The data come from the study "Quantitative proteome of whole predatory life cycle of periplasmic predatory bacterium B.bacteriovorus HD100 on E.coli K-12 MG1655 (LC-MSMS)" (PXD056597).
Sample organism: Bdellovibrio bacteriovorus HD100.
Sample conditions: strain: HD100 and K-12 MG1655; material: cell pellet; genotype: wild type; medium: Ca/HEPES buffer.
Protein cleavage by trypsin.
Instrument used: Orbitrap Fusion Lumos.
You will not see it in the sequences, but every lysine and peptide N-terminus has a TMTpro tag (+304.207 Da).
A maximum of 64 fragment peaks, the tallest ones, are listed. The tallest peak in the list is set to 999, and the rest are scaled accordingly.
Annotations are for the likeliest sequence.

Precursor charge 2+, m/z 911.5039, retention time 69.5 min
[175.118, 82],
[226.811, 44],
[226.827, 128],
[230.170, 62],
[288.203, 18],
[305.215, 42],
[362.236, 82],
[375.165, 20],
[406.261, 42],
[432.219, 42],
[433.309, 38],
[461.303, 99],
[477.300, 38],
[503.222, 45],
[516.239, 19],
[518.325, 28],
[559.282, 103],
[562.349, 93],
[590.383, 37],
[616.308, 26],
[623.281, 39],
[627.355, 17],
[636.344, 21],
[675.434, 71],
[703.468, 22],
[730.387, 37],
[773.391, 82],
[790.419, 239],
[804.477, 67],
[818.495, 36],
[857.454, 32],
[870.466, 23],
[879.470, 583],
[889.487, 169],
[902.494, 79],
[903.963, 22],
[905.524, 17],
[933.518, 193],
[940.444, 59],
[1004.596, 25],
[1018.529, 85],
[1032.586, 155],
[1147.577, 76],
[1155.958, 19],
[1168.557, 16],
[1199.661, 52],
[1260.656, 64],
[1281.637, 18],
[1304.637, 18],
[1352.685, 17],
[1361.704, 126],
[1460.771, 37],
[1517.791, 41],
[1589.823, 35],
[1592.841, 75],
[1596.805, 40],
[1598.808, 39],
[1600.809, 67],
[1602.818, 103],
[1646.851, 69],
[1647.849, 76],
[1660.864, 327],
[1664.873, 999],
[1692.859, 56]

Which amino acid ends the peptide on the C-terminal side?
R, arginine.

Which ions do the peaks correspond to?
175.12	y1
288.20	y2
636.34	y5
790.42	y7
889.49	y8
1018.53	y9
1147.58	y10
1260.66	y11
1361.70	y12
1460.77	y13
362.24	b1
461.30	b2
562.35	b3
675.43	b4
804.48	b5
933.52	b6
1032.59	b7
773.39	y7-17
1517.79	b12-17
433.31	a2
905.52	a6
1004.60	a7
902.49	precursor-18^2+
375.17	internal-PGGY
503.22	internal-PGGYQ
616.31	internal-PGGYQL
305.22	intact tag

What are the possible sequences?
GVTLEEVPGGYQLR
Confidence: 0.99
Close rivals: none in contention